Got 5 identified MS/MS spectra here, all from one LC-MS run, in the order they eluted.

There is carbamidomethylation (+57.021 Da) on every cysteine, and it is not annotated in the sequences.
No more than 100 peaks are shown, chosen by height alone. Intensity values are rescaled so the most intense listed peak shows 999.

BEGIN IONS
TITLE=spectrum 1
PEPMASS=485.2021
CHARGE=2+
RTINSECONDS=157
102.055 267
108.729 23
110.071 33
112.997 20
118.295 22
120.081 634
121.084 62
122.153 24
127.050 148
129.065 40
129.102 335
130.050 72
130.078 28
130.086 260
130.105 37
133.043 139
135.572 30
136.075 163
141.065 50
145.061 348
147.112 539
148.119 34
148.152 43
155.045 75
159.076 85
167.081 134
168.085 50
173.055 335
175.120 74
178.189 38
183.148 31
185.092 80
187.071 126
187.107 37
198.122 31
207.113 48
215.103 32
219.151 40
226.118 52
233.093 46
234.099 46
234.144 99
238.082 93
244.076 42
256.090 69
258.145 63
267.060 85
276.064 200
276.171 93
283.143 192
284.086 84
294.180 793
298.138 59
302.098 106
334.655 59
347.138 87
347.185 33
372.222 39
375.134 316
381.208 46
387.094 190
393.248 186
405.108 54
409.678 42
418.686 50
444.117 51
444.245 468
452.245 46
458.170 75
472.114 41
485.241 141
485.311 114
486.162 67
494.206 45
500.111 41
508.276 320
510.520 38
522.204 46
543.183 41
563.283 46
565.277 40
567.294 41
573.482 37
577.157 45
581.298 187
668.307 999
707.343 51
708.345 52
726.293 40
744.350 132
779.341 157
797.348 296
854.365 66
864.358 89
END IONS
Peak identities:
  102.055 Imm-E
  120.081 Imm-F
  121.084 Imm-F 13C
  129.102 y1-H2O
  130.086 y1-NH3
  133.043 Imm-C(cam)
  145.061 a2
  147.112 y1
  155.045 b2-H2O
  159.076 int. GE-CO
  173.055 b2
  187.071 int. GE
  187.107 int. DV-CO
  215.103 int. DV
  276.064 int. CD
  276.171 y2-H2O
  284.086 b3-H2O
  294.180 y2
  302.098 b3
  334.655 y5++
  375.134 int. CDV
  387.094 int. ECD-H2O
  393.248 y3
  405.108 int. ECD
  418.686 y7-H2O++
  444.117 b4-H2O
  508.276 y4
  522.204 int. CDVF
  577.157 b5
  668.307 y5
  779.341 y6-H2O
  797.348 y6
  854.365 y7
Possible peptides:
1. DGECDVFK (99%)
Molecular formula: C40H60N10O16S | Residues the ladder does not order: none

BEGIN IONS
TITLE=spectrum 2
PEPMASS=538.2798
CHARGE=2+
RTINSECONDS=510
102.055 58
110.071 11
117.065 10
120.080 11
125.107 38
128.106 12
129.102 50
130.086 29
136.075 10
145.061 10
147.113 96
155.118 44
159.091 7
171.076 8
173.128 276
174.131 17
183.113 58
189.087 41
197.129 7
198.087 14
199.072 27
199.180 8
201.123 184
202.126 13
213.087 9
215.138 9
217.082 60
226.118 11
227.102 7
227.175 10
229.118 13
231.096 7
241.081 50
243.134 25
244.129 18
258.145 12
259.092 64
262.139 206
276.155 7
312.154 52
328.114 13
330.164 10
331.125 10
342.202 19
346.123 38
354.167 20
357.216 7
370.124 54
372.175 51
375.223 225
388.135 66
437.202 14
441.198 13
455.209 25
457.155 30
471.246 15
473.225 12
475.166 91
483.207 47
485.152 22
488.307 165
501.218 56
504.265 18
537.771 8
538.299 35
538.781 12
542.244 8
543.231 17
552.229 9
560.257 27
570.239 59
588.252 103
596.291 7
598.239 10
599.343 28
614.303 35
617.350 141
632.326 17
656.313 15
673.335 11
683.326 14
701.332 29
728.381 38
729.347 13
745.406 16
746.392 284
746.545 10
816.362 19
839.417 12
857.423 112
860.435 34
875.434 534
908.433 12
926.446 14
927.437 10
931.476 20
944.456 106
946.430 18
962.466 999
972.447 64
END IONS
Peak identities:
  102.055 Imm-E
  129.102 y1-H2O
  130.086 y1-NH3
  147.113 y1
  173.128 a2
  174.131 a2 13C
  183.113 b2-H2O
  189.087 int. SE-CO
  199.072 int. SE-H2O
  199.180 int. LL-CO
  201.123 b2
  202.126 b2 13C
  215.138 int. EL-CO
  217.082 int. SE
  227.175 int. LL
  229.118 int. LD
  231.096 int. EE-CO
  241.081 int. EE-H2O
  243.134 int. EL
  244.129 y2-H2O
  259.092 int. EE
  262.139 y2
  312.154 b3-H2O
  328.114 int. SEE-H2O
  330.164 b3
  342.202 int. LLD
  346.123 int. SEE
  354.167 int. EEL-H2O
  357.216 y3-H2O
  370.124 int. EEE-H2O
  372.175 int. EEL
  375.223 y3
  388.135 int. EEE
  441.198 b4-H2O
  471.246 int. ELLD
  473.225 y8-NH3++
  475.166 int. SEEE
  488.307 y4
  501.218 int. EEEL
  560.257 a5
  570.239 b5-H2O
  588.252 b5
  599.343 y5-H2O
  617.350 y5
  673.335 a6
  683.326 b6-H2O
  701.332 b6
  728.381 y6-H2O
  746.392 y6
  857.423 y7-H2O
  875.434 y7
  944.456 y8-H2O
  962.466 y8
Possible peptides:
1. LSEEELLDK (99%)
Molecular formula: C46H78N10O19 | Residues the ladder does not order: none

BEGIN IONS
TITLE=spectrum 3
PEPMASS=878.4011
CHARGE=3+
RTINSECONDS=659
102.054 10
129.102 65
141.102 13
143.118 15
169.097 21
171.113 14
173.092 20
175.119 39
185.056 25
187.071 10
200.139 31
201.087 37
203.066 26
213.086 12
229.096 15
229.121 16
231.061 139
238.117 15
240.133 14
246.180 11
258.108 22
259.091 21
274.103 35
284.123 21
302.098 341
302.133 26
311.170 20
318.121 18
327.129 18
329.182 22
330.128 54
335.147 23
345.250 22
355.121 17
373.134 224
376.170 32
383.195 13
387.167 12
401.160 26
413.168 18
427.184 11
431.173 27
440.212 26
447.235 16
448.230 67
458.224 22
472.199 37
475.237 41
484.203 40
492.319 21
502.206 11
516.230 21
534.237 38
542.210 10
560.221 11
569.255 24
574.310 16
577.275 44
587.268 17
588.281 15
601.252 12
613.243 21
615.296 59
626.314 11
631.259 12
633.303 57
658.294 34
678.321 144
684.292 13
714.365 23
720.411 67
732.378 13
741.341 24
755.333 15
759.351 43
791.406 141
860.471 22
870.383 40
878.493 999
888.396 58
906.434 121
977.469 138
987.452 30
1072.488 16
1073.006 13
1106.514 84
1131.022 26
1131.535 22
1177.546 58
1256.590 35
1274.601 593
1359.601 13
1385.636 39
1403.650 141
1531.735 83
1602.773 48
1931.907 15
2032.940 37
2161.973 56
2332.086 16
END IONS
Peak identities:
  102.054 Imm-E
  141.102 int. PA-CO
  143.118 int. AV-CO
  169.097 int. PA
  171.113 int. AV
  173.092 int. TA
  175.119 y1
  187.071 int. DA
  200.139 int. AK
  201.087 int. AE
  203.066 a2
  231.061 b2
  258.108 int. DAA
  259.091 int. EE
  274.103 a3
  284.123 int. ETA-H2O
  302.098 b3
  302.133 int. ETA
  311.170 int. EAK-H2O
  318.121 y2-NH3
  329.182 int. EAK
  330.128 int. AEE
  335.147 y2
  355.121 b4-H2O
  373.134 b4
  427.184 int. EPAE
  431.173 int. ETAE
  448.230 y3
  458.224 int. EEAK
  472.199 b5
  484.203 int. PAEAD
  577.275 y4
  601.252 b6
  678.321 y5
  791.406 y6
  906.434 y7
  977.469 y8
  1072.488 y19-H2O++
  1106.514 y9
  1131.022 y20++
  1177.546 y10
  1256.590 y11-H2O
  1274.601 y11
  1359.601 b13
  1385.636 y12-H2O
  1403.650 y12
  1531.735 y13
  1602.773 y14
  1931.907 y17
  2032.940 y18
  2161.973 y19
  2332.086 y21
Possible peptides:
1. DDAAVETAEEAKEPAEADITELCR (99%)
Molecular formula: C107H173N29O46S | Residues the ladder does not order: A8-E10

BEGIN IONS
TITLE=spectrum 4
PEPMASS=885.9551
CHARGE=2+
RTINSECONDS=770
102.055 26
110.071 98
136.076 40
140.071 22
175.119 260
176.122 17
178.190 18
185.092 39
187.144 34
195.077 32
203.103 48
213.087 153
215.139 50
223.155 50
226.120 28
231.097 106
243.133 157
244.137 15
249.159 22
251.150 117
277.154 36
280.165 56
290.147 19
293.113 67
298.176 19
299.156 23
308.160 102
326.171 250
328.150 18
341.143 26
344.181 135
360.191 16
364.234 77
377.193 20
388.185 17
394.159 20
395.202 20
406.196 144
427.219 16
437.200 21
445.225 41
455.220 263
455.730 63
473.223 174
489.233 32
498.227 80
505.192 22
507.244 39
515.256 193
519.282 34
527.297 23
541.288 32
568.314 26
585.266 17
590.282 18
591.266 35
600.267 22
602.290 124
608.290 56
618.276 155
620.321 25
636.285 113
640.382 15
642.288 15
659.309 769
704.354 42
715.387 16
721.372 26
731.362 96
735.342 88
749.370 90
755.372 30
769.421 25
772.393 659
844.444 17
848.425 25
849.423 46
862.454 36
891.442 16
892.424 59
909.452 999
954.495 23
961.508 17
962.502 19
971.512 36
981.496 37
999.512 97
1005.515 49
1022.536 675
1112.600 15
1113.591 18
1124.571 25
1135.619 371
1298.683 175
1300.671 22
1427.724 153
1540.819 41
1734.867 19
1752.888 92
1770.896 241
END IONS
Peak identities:
  102.055 a1
  110.071 Imm-H
  136.076 Imm-Y
  175.119 y1
  176.122 y1 13C
  185.092 int. SP
  187.144 int. TL-CO
  203.103 a2
  213.087 b2-H2O
  215.139 int. TL
  223.155 int. LH-CO
  226.120 int. PQ
  231.097 b2
  243.133 int. LE
  244.137 int. LE 13C
  249.159 int. YL-CO
  251.150 int. LH
  277.154 int. YL
  290.147 y2
  293.113 int. EY
  326.171 b3-H2O
  341.143 int. PQD
  344.181 b3
  364.234 int. LLH
  388.185 int. LEY-H2O
  395.202 int. HLGS
  406.196 int. LEY
  445.225 a4
  473.223 b4
  498.227 y4-NH3
  507.244 int. TLEY
  515.256 y4
  519.282 int. LEYL
  527.297 int. YLLH
  568.314 y10++
  585.266 y5-NH3
  602.290 y5
  608.290 a5
  618.276 b5-H2O
  636.285 b5
  642.288 y6-NH3
  659.309 y6
  721.372 a6
  731.362 b6-H2O
  749.370 b6
  755.372 y7-NH3
  772.393 y7
  844.444 b7-H2O
  862.454 b7
  891.442 y8-H2O
  892.424 y8-NH3
  909.452 y8
  971.512 a8
  981.496 b8-H2O
  999.512 b8
  1005.515 y9-NH3
  1022.536 y9
  1112.600 b9
  1135.619 y10
  1298.683 y11
  1427.724 y12
  1540.819 y13
  1770.896 prec
Possible peptides:
1. ETLEYLLHLGSPQDR (99%)
Molecular formula: C78H123N21O26 | Residues the ladder does not order: E1-T2, P12-Q13

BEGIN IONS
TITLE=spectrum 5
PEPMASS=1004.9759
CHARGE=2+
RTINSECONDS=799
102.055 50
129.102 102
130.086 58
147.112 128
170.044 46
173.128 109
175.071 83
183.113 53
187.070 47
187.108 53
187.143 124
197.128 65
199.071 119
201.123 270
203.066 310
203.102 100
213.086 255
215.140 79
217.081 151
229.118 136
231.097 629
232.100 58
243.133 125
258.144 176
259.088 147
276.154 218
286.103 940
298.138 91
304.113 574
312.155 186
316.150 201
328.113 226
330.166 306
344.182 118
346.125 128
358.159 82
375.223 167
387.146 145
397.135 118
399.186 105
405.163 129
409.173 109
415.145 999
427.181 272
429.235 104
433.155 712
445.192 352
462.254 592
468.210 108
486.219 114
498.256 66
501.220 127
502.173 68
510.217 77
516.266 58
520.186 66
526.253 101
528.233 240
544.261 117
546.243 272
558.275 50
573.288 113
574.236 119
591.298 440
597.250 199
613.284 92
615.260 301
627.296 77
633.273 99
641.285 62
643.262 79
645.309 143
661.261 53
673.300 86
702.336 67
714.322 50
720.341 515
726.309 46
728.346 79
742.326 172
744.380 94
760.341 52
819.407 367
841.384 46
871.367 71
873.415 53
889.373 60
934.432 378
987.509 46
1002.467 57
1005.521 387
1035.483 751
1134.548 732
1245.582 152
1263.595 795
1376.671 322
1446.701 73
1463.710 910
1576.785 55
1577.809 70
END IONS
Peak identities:
  102.055 Imm-E
  129.102 y1-H2O
  130.086 y1-NH3
  147.112 y1
  173.128 int. IS-CO
  175.071 a2
  183.113 int. IS-H2O
  187.108 int. SV
  199.071 int. DT-H2O
  201.123 int. IS
  203.066 b2
  203.102 int. TE-CO
  213.086 int. TE-H2O
  215.140 int. EI-CO
  217.081 int. DT
  229.118 int. EV
  231.097 int. TE
  232.100 int. TE 13C
  243.133 int. EI
  258.144 y2-H2O
  276.154 y2
  286.103 b3-H2O
  298.138 int. VTD-H2O
  304.113 b3
  312.155 int. EIS-H2O
  316.150 int. VTD
  328.113 int. DTE-H2O
  330.166 int. EIS
  344.182 int. TEI
  346.125 int. DTE
  358.159 int. VEE
  375.223 y3
  405.163 a4
  415.145 b4-H2O
  429.235 int. SLEV
  433.155 b4
  445.192 int. EVTD
  462.254 y4
  528.233 b5-H2O
  546.243 b5
  573.288 y5-H2O
  591.298 y5
  615.260 b6-H2O
  633.273 b6
  702.336 y6-H2O
  720.341 y6
  728.346 b7-H2O
  819.407 y7
  934.432 y8
  1035.483 y9
  1134.548 y10
  1245.582 y11-H2O
  1263.595 y11
  1376.671 y12
  1463.710 y13
  1576.785 y14
Possible peptides:
1. SDTEISLEVTDVEESVEK (99%)
Molecular formula: C83H137N19O38 | Residues the ladder does not order: S1-D2

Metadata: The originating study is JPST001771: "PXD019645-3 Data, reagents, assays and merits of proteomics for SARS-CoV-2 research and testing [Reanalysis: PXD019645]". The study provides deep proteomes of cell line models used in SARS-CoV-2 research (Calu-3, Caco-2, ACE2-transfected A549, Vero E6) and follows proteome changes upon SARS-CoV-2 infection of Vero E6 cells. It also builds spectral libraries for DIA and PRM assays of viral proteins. Conditions of this sample: material: cells. Proteolytic enzyme: trypsin. The mass spectrometer was Orbitrap Fusion Lumos.